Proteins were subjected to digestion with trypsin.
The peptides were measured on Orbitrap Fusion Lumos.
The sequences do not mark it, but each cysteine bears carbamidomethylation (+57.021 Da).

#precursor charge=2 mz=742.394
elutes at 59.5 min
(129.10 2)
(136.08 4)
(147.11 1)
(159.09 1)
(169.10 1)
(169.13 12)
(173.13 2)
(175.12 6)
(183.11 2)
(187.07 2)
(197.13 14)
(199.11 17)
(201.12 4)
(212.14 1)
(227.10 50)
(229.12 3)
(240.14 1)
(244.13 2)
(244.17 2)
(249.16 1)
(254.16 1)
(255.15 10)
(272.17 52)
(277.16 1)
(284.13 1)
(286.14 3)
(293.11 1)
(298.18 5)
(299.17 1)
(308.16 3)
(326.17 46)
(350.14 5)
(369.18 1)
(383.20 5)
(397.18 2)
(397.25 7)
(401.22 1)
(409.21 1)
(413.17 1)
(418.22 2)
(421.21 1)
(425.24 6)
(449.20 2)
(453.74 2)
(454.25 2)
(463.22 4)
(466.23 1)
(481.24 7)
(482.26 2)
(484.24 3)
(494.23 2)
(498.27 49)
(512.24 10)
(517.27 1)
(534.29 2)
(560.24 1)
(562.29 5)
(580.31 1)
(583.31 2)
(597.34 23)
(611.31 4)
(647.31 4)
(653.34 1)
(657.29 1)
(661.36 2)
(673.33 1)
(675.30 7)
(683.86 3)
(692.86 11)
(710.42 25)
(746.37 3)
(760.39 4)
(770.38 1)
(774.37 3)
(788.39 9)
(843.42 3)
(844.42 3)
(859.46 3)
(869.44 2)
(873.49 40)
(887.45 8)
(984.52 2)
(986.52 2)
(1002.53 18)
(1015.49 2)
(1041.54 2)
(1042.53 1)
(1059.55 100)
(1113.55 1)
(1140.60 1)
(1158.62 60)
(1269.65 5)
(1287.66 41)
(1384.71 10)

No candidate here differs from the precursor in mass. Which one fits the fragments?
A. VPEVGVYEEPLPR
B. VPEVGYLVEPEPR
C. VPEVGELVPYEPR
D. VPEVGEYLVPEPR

VPEVGEYLVPEPR, option D.

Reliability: almost certain, 99%
Fragment assignments: immonium Y (136.08), a2 (169.13), y1 (175.12), int. GE (187.07), b2 (197.13), int. PE-CO (199.11), int. EV-CO (201.12), int. PE (227.10), int. EV (229.12), int. YL-CO (249.16), y2-NH3 (255.15), y2 (272.17), int. YL (277.16), int. EVG (286.14), int. EY (293.11), a3 (298.18), b3-H2O (308.16), b3 (326.17), int. GEY (350.14), int. PEVG (383.20), a4 (397.25), y3 (401.22), b4 (425.24), int. VGEY (449.20), int. GEYL (463.22), y4-NH3 (481.24), b5 (482.26), y4 (498.27), int. PEVGE (512.24), y5-NH3 (580.31), a6 (583.31), y5 (597.34), b6 (611.31), int. PEVGEY (675.30), y12-H2O²⁺ (683.86), y12²⁺ (692.86), y6 (710.42), a7 (746.37), b7 (774.37), a8 (859.46), b8-H2O (869.44), y7 (873.49), b8 (887.45), y8-H2O (984.52), b9 (986.52), y8 (1002.53), y9-H2O (1041.54), y9-NH3 (1042.53), y9 (1059.55), y10-H2O (1140.60), y10 (1158.62), y11-H2O (1269.65), y11 (1287.66), y12 (1384.71)